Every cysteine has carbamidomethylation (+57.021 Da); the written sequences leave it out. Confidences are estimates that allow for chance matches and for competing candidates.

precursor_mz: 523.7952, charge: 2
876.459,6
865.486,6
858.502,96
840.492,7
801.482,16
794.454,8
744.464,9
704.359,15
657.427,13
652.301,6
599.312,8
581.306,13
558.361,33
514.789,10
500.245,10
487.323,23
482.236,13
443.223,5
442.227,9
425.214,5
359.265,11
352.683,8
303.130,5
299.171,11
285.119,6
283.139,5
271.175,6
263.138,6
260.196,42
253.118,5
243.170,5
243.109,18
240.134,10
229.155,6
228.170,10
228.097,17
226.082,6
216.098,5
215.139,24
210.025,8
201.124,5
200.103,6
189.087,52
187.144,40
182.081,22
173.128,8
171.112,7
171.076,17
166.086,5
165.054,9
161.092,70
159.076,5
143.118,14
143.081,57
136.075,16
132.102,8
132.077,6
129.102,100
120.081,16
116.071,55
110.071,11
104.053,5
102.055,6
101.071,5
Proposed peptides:
1) STGGSVAGAVKL [99%]
Modifications: none; Elemental formula: C44H79N13O16; Explained intensity: 47%; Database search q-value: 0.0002; Measured neutral mass: 1045.576 Da; Residues the ladder does not order: S1-T2, G8-A9
Annotation: 132.102 y1, 143.118 int. VA-28, 159.076 int. TG, 161.092 a2, 171.076 b2-18, 171.112 int. VA, 189.087 b2, 200.103 int. AGA, 216.098 int. TGG, 228.097 b3-18, 228.170 int. VK, 243.170 y2-17, 260.196 y2, 285.119 b4-18, 299.171 int. VAGA, 303.130 b4, 359.265 y3, 487.323 y5, 514.789 p-18^2, 558.361 y6, 657.427 y7, 744.464 y8, 801.482 y9, 840.492 y10-18, 858.502 y10

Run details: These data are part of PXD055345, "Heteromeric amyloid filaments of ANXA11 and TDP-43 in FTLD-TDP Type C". Organism: Homo sapiens. Sample details: material: prefrontal cortex, sarkosyl-insoluble filament extract; clinical group: FTLD-TDP type C; extract: sarkosyl-insoluble, chymotrypsin digest; fraction: 2. The digesting enzyme was chymotrypsin. Spectra were recorded on Q Exactive Plus using HCD fragmentation.